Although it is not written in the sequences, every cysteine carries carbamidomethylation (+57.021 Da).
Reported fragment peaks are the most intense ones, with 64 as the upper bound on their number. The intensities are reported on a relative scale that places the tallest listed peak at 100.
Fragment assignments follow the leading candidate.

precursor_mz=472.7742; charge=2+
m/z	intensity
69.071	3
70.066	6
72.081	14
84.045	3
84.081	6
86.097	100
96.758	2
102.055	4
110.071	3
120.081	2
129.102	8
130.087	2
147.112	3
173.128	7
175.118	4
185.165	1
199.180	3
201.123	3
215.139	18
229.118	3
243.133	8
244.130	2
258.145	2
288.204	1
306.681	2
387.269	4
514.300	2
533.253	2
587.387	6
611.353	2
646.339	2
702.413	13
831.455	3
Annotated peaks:
mz,ion
72.081,imm(V)
84.045,imm(E-H2O)
86.097,imm(L/I)
102.055,imm(E)
173.128,internal SL-CO
175.118,y1
201.123,internal SL
215.139,a2
243.133,b2
387.269,y3
587.387,y5
702.413,y6
831.455,y7
Potential peptides:
1) IEDSLLVR | secure
Chemical formula: C41H73N11O14 | Calculated monoisotopic mass: 943.5338 Da | Intensity explained: 77% | Backbone bonds with an ion: 5 of 7 | Precursor neutral mass: 943.534 Da | Order not shown by the fragments: S4-L5, L6-V7

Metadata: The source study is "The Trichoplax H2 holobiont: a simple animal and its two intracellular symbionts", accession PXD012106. Source species: Trichoplax sp. H2. enzyme=trypsin. Spectra from Q Exactive, fragmentation method HCD.